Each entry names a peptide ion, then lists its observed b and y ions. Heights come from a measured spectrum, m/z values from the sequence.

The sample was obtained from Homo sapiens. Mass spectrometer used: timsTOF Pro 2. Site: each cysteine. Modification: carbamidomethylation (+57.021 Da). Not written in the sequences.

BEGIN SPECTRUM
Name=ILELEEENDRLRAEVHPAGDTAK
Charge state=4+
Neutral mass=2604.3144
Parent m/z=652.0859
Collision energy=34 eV
# Product m/z;I(rel) %;annotation
796.395;100;y8
905.471;87;b15 2+
760.918;81;y14 2+
974.000;80;b16 2+
626.326;77;y12 2+
856.430;70;b7
855.936;65;b14 2+
434.225;64;y4
659.336;54;y7
356.218;48;b3
562.283;22;y6
END SPECTRUM

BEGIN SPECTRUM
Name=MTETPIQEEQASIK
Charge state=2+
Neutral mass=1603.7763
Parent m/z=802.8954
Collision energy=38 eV
# Product m/z;I(rel) %;annotation
362.138;100;b3
1045.552;94;y9
1142.605;86;y10
347.229;81;y3
804.410;80;y7
930.424;58;b8
932.468;53;y8
560.238;52;b5
675.367;45;y6
546.325;34;y5
463.186;10;b4
1243.653;9;y11
END SPECTRUM

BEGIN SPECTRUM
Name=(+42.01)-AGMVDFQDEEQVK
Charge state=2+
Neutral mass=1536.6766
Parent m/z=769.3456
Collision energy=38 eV
# Product m/z;I(rel) %;annotation
302.117;100;b3
1137.506;86;y9
401.185;82;b4
503.282;79;y4
1022.479;68;y8
663.281;66;b6
516.212;45;b5
632.325;39;y5
747.352;39;y6
374.240;37;y3
875.411;31;y7
1236.574;30;y10
END SPECTRUM

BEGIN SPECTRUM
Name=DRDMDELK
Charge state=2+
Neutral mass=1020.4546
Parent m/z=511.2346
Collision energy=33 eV
# Product m/z;I(rel) %;annotation
762.272;100;b6
260.197;38;y2
504.266;36;y4
518.203;35;b4
635.307;34;y5
387.162;25;b3
633.230;24;b5
389.239;20;y3
750.334;18;y6
875.356;10;b7
END SPECTRUM